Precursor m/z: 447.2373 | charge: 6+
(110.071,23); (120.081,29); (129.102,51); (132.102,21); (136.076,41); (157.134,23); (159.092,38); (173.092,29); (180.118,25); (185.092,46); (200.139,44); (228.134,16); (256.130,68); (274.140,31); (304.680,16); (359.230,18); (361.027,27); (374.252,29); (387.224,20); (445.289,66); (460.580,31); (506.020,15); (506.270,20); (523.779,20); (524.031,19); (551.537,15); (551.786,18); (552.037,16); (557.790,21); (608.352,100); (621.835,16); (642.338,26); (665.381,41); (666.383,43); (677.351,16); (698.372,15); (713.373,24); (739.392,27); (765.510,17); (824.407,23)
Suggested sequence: TTAIAEAWARLDHKFDLMYAKRA (90%)
Elemental formula: C121H188N34O33S
Monoisotopic mass: 2677.3799 Da
Bond coverage: 9 of 22
Precursor neutral mass: 2677.380 Da
Fragment annotation: 110.071 [Imm-H] | 120.081 [Imm-F] | 136.076 [Imm-Y] | 159.092 [Imm-W] | 173.092 [int. TA] | 185.092 [b(2)-H2O] | 200.139 [int. AK] | 256.130 [b(3)-H2O] | 274.140 [b(3)] | 304.680 [y(5)++] | 359.230 [a(4)] | 374.252 [y(3)] | 387.224 [b(4)] | 445.289 [y(4)] | 460.580 [y(11)+++] | 557.790 [y(9)++] | 608.352 [y(5)] | 621.835 [y(10)++] | 739.392 [y(6)]

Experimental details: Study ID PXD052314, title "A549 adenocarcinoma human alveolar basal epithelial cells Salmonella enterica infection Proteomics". The study's record names Escherichia coli and Homo sapiens. Sample details: strain: A549; material: cells. The peptides under study were measured in the absence of a protease digestion step. Instrument: Orbitrap Exploris 480; fragmentation: HCD.